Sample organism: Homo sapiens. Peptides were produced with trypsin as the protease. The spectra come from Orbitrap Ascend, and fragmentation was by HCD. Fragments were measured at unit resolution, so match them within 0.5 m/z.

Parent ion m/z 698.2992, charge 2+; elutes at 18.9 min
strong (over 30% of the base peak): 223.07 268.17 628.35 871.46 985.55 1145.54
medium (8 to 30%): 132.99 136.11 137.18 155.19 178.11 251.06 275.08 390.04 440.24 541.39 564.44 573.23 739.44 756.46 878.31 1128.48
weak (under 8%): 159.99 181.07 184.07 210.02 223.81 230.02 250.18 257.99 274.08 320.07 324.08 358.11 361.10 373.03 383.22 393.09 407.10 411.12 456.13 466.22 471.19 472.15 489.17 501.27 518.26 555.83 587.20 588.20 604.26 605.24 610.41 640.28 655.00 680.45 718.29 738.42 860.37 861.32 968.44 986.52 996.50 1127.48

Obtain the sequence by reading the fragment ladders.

Precursor at m/z 698.2992 and 2+, hence neutral mass 1394.584 Da.

We read the y series from the C-terminus, starting from water plus a proton (19.018):
y 155.19: +136.17 = a gap (residues unknown)
y 268.17: +112.98 = L/I
y 440.24: +172.07 = perhaps A + T, or D + G (order unknown)
y 541.39: +101.15 = T
y 628.35: +86.96 = S
y 756.46: +128.11 = K/Q
y 871.46: +115.00 = D
y 985.55: +114.09 = N
y 1145.54: +159.99 = C(+57.02)
Gap between the last y ion and the whole peptide (MH+): 250.05 = perhaps H + L/I, or S + Y (order unknown)

We read the b series from the N-terminus, starting from a proton (1.007):
b2 251.06: +250.05 = perhaps H + L/I, or S + Y (order unknown)
b3 411.12: +160.06 = C(+57.02)
b5 640.28: +229.16 = perhaps D + N, or K/Q + T (order unknown)

Result: (250.05 Da)C(+57.02)ND(K/Q)ST(172.07 Da)L(136.17 Da), incomplete where a mass is shown. L = Leu or Ile.

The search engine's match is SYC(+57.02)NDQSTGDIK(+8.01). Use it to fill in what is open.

- SY: calculated 250.095, observed 250.05
- GD: calculated 172.048, observed 172.07
- K(+8.01): calculated 136.109, observed 136.17
Calculated mass 1394.586 Da; observed 1394.584 Da.

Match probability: 99%
Interpreted peaks: y1 = 155.19; y2 = 268.17; y4 = 440.24; y5 = 541.39; y6 = 628.35; y7 = 756.46; y8 = 871.46; y9 = 985.55; y10 = 1145.54; y10(2+) = 573.23; y11(2+) = 655.00; b2 = 251.06; b3 = 411.12; b5 = 640.28; y2-H2O = 250.18; y6-H2O = 610.41; y7-H2O = 738.42; y7-NH3 = 739.44; y9-NH3 = 968.44; y10-H2O = 1127.48; y10-H2O(2+) = 564.44; b3-H2O = 393.09; a2 = 223.07; b10 or y10-NH3 = 1128.48; Imm-Y = 136.11; y9+i = 986.52